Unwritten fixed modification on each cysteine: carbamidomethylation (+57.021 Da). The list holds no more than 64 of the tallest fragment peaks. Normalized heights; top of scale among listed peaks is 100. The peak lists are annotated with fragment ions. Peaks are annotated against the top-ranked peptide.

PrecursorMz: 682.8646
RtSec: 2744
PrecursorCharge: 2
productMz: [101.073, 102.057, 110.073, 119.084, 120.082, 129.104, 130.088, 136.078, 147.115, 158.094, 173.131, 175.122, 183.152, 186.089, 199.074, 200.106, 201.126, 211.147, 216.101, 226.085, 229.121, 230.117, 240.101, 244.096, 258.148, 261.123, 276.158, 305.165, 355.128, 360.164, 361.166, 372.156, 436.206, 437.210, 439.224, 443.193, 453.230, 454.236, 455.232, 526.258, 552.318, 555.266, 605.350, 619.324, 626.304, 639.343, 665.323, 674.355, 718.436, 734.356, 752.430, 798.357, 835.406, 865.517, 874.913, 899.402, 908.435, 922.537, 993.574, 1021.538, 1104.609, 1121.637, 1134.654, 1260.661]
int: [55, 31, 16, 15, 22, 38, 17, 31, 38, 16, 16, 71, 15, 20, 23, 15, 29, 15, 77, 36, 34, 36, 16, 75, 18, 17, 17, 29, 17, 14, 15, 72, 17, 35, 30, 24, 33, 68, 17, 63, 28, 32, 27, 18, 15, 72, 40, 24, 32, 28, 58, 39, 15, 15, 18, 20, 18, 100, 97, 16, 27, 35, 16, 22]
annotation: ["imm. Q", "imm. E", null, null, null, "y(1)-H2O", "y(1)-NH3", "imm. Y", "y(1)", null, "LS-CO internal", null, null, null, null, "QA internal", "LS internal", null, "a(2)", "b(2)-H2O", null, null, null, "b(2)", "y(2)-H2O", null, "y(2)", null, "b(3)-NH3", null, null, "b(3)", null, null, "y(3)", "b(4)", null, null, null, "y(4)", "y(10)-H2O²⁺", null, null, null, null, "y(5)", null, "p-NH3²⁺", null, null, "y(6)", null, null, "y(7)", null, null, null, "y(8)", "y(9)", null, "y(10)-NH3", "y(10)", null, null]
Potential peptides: {"NEQAGLILSYEK": 0.99}
Elemental formula: C60H97N15O21
Calculated mass: 1363.6983 Da
Bond coverage: 10 of 11
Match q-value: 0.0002
Protein's organism: Carnobacterium maltaromaticum
Stretches of unproven order: N1-E2

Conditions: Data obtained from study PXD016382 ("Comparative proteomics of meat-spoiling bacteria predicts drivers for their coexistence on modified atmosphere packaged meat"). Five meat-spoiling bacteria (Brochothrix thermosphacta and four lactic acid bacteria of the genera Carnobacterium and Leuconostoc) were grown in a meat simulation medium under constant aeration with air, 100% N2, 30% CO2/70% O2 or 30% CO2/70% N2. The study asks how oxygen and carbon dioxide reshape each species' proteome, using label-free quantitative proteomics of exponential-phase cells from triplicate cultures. The proteins underwent trypsin digestion. Data were collected with HCD fragmentation on Q Exactive HF-X.